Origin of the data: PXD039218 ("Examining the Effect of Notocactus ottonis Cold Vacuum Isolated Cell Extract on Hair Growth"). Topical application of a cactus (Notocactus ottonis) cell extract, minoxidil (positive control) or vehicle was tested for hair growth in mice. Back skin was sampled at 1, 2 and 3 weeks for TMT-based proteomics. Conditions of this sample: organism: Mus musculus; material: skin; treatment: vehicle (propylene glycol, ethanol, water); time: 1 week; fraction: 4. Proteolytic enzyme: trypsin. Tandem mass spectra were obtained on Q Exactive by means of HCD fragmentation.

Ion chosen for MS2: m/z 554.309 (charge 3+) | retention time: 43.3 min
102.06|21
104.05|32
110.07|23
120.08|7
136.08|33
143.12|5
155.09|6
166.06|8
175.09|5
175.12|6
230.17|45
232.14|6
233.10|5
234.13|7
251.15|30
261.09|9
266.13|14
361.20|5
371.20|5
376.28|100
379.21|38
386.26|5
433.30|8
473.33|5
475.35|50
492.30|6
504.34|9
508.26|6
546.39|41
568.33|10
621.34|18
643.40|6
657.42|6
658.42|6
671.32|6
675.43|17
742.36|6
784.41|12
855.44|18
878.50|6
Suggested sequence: IHQIEYAMEAVK[+229.1629] (confidence 0.99)
Modified residues: a TMT 6/10/11-plex tag on K12
Molecular formula: C72[13C]4H122N17[15N]O21S
Share of listed intensity explained: 82%
Protein: Proteasome subunit alpha type-1 (Psma1, Q9R1P4)
Protein positions: 19-30
Measured neutral mass: 1659.905 Da
Labelled peaks:
mz,ion
102.06,immonium E
104.05,immonium M
110.07,immonium H
136.08,immonium Y
230.17,intact tag
233.10,int. ME-CO
251.15,b2
261.09,int. ME
266.13,int. HQ
361.20,b3-H2O
371.20,int. QIE
376.28,y1
379.21,b3
475.35,y2
492.30,b4
508.26,int. HQIE
546.39,y3
621.34,b5
657.42,y4-H2O
675.43,y4
784.41,b6
855.44,b7